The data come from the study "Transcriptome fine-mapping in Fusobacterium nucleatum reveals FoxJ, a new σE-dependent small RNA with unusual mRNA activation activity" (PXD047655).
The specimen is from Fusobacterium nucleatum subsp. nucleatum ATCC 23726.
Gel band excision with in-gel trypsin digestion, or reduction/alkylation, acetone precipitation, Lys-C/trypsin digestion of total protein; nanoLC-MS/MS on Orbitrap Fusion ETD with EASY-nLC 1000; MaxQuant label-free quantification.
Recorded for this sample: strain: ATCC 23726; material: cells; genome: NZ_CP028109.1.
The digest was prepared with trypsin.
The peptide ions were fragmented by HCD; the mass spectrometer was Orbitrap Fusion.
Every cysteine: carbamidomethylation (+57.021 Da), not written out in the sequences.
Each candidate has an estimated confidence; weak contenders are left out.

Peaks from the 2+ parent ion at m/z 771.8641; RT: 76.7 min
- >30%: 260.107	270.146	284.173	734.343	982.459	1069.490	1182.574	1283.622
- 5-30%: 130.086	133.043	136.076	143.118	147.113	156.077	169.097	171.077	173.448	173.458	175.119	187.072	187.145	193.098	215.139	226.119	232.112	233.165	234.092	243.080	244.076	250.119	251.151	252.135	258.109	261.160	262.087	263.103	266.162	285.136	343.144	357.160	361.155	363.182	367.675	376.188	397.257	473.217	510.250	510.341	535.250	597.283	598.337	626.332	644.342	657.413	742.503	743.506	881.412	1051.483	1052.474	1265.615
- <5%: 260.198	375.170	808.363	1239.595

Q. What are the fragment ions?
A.
* 133.043 = C(cam) immonium
* 175.119 = y1
* 187.145 = internal TI-CO
* 215.139 = internal TI
* 232.112 = a2
* 234.092 = internal CT-CO
* 244.076 = internal CT-H2O
* 260.107 = b2
* 262.087 = internal CT
* 285.136 = internal FH
* 343.144 = b3-H2O
* 357.160 = internal CTI-H2O
* 361.155 = b3
* 363.182 = y3
* 367.675 = y6 2+
* 375.170 = internal CTI
* 473.217 = internal STFH
* 510.250 = y4
* 535.250 = y9 2+
* 597.283 = y5
* 734.343 = y6
* 881.412 = y7
* 982.459 = y8
* 1051.483 = y9-H2O
* 1052.474 = y9-NH3
* 1069.490 = y9
* 1182.574 = y10
* 1265.615 = y11-H2O
* 1283.622 = y11

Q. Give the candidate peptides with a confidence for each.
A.
- VCTISTFHSFGMR | almost certain, 99%

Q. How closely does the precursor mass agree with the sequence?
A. The m/z calculates to 771.8632, so the error is +1.1 ppm.

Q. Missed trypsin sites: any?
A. Missed cleavages: none.

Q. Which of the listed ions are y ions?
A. y1, y3, y4, y5, y6, y7, y8, y9, y10 and y11.

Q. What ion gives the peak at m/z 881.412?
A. Assignment for m/z 881.412: y7, i.e. the last 7 residues (FHSFGMR), charge 1+.